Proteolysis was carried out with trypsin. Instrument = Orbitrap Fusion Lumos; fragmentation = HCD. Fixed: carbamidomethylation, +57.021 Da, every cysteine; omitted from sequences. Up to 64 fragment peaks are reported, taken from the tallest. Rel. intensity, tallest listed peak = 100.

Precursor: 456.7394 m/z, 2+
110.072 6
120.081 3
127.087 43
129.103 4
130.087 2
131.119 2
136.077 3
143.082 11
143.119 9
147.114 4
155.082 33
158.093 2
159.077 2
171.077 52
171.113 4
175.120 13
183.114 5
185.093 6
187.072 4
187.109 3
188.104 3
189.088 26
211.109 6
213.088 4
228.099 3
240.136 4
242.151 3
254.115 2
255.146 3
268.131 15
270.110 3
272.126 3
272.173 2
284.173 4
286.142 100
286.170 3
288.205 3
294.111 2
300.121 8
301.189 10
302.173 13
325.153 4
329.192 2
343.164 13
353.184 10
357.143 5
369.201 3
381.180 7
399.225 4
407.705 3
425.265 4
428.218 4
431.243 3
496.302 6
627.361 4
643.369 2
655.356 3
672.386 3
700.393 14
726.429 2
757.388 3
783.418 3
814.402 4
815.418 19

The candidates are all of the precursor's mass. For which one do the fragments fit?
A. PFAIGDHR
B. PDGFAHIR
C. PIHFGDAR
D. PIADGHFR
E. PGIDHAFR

B, which is PDGFAHIR.

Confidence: 99%
Annotated peaks: {"110.072": "imm H", "120.081": "imm F", "158.093": "y1-NH3", "175.120": "y1", "185.093": "a2", "213.088": "b2", "270.110": "b3", "288.205": "y2", "425.265": "y3", "496.302": "y4", "643.369": "y5", "700.393": "y6", "815.418": "y7"}